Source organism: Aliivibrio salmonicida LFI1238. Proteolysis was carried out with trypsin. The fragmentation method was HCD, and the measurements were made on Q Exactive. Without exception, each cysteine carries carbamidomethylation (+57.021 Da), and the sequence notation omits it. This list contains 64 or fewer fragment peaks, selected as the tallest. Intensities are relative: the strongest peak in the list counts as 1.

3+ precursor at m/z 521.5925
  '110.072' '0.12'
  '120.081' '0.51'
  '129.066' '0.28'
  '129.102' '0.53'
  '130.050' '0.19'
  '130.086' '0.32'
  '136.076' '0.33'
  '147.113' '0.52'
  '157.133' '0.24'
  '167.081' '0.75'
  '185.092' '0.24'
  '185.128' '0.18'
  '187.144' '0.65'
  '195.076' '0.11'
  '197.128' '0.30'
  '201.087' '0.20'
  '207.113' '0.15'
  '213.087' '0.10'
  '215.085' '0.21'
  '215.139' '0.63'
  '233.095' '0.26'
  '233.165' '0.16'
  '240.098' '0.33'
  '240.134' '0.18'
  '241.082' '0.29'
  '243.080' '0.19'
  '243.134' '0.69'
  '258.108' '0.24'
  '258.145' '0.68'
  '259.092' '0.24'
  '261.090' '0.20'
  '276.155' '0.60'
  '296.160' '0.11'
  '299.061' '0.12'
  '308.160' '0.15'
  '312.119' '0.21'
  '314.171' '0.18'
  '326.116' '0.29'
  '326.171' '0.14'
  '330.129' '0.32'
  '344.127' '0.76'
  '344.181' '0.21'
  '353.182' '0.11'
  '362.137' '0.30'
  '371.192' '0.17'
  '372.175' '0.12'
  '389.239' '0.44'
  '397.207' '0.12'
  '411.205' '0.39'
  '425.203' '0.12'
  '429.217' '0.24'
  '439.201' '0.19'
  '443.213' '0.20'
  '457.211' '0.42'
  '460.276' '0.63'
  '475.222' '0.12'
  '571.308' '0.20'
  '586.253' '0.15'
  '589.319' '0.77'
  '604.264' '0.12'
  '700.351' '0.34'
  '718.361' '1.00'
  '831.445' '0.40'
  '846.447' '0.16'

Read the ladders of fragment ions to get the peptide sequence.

Precursor at m/z 521.5925 and 3+, hence neutral mass 1561.756 Da.

In the y series, reading runs from the C-terminus and begins at water plus a proton (19.018):
y1 147.113: +128.095 = K
y2 276.155: +129.042 = E
y3 389.239: +113.084 = L/I
y4 460.276: +71.037 = A
y5 589.319: +129.043 = E
y6 718.361: +129.042 = E
y7 831.445: +113.084 = L/I
Last y -> MH+ (whole peptide): 731.32 = unidentified residues

b ladder as read from the N-terminus, with a proton (1.007) as the base:
b2 261.090: +260.083 = a gap that fits E + M (order open)
b3 362.137: +101.047 = T
b4 475.222: +113.085 = L/I
b5 604.264: +129.042 = E

b 604.264 plus y 831.445 differs from the neutral mass plus two protons by 128.06 = Q

Result: [260.083]TLEQLEEALEK, incomplete where a mass is shown. Any L could be I.

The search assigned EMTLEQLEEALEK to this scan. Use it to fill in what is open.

EM accounts for the 260.083 gap (calc. 260.083).
Calculated mass 1561.755 Da; observed 1561.756 Da.

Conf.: 99%
Fragment matches:
| m/z | ion |
|---|---|
| 718.361 | y6 |
| 589.319 | y5 |
| 344.127 | b3-18 |
| 243.134 | internal-LE |
| 258.145 | y2-18 |
| 187.144 | internal-TL-28 |
| 460.276 | y4 |
| 215.139 | internal-TL |
| 276.155 | y2 |
| 129.102 | y1-18 |
| 147.113 | y1 |
| 389.239 | y3 |
| 457.211 | b4-18 |
| 831.445 | y7 |
| 700.351 | y6-18 |
| 240.098 | internal-EQ-18 |
| 330.129 | internal-EEA |
| 130.086 | y1-17 |
| 197.128 | internal-TL-18 |
| 362.137 | b3 |
| 241.082 | internal-EE-18 |
| 233.095 | a2 |
| 259.092 | internal-EE |
| 157.133 | internal-AL-28 |
| 258.108 | internal-EQ |
| 312.119 | internal-EEA-18 |
| 344.181 | internal-TLE |
| 443.213 | internal-LEEA |
| 571.308 | y5-18 |
| 261.090 | b2 |
| 201.087 | internal-EA |
| 243.080 | b2-18 |
| 314.171 | internal-EAL |
| 185.128 | internal-AL |
| 371.192 | internal-LEQ |
| 586.253 | b5-18 |
| 326.171 | internal-TLE-18 |
| 475.222 | b4 |
| 372.175 | internal-LEE |
| 604.264 | b5 |
| 353.182 | internal-LEQ-18 |
| 296.160 | internal-EAL-18 |